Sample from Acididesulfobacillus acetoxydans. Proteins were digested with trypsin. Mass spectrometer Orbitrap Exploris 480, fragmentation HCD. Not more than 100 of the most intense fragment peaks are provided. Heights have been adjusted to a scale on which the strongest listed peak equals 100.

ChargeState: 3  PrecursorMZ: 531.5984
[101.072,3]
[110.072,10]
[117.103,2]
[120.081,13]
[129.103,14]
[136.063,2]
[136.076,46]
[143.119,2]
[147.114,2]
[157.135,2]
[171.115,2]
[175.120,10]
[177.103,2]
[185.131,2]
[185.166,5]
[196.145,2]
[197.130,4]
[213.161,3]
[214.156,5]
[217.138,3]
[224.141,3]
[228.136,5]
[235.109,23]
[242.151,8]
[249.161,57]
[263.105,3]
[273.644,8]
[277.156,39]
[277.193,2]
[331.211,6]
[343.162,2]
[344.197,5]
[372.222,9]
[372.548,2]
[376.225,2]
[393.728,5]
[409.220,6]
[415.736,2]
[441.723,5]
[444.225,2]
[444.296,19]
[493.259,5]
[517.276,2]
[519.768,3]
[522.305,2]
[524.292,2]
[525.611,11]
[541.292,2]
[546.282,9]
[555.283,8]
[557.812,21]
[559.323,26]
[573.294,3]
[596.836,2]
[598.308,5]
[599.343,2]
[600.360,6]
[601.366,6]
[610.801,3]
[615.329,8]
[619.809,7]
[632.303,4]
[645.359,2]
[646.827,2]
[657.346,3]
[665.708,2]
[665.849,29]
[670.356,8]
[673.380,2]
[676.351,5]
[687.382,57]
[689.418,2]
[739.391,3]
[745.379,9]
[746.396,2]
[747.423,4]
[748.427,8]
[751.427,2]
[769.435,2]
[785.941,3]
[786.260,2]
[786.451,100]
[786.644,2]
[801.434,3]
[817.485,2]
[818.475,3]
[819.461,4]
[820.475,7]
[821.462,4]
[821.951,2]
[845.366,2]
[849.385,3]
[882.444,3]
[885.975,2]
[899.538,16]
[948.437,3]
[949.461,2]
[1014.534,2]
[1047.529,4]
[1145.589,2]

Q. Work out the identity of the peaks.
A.
y1: 175.120
y3: 409.220
y4: 546.282
y4^2+: 273.644
y5: 645.359
y9^2+: 557.812
y10^2+: 615.329
y11^2+: 665.849
y12^2+: 739.391
y12^3+: 493.259
b2: 263.105
b7: 849.385
b8: 948.437
b9: 1047.529
y11-17^2+: 657.346
b11-17^2+: 619.809
a2: 235.109
H immonium: 110.072
F immonium: 120.081
Y immonium: 136.076

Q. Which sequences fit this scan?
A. DFTDVRDVVHAYR, probability 0.90
Another precursor seems to contribute: YLVQDLGVR/2 at m/z 531.80, with b2 277.156, y3 331.211, b3 376.225, y4 444.296, y5 559.323, y6 687.382, y7 786.451, y8 899.538